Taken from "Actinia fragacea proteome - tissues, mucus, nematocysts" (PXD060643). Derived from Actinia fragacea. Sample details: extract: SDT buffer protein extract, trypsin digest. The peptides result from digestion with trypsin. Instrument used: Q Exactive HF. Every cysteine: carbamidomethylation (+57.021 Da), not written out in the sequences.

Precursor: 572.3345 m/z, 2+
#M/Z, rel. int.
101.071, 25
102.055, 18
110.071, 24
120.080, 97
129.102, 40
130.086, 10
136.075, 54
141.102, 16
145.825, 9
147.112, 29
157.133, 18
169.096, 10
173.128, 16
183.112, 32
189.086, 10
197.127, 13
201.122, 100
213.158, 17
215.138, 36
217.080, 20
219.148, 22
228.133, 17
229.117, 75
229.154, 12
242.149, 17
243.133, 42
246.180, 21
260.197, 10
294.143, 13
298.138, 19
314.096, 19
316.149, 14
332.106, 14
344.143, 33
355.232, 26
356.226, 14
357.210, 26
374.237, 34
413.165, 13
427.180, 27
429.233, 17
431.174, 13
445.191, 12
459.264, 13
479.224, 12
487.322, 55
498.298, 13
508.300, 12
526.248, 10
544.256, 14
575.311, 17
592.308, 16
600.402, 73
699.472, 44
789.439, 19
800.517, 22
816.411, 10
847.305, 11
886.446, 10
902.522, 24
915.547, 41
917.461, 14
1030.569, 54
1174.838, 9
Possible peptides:
* LDDTVILQVK, secure
Precursor mass error: -0.2 ppm | Intensity explained: 60% | Cleavages seen: 9 of 9 | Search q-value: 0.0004
Fragment assignments: imm Q at 101.071, y1-H2O at 129.102, y1-NH3 at 130.086, y1 at 147.112, internal DT-CO at 189.086, a2 at 201.122, internal VI at 213.158, internal DT at 217.080, internal QV at 228.133, b2 at 229.117, y2-NH3 at 229.154, internal LQ at 242.149, y2 at 246.180, internal DDT-H2O at 314.096, a3 at 316.149, internal DDT at 332.106, b3 at 344.143, internal ILQ at 355.232, y3-H2O at 356.226, y3-NH3 at 357.210, y3 at 374.237, b4-H2O at 427.180, internal DTVI at 429.233, internal DDTV at 431.174, b4 at 445.191, y4 at 487.322, b5-H2O at 526.248, b5 at 544.256, y5 at 600.402, y6 at 699.472, y7 at 800.517, y8 at 915.547, y9 at 1030.569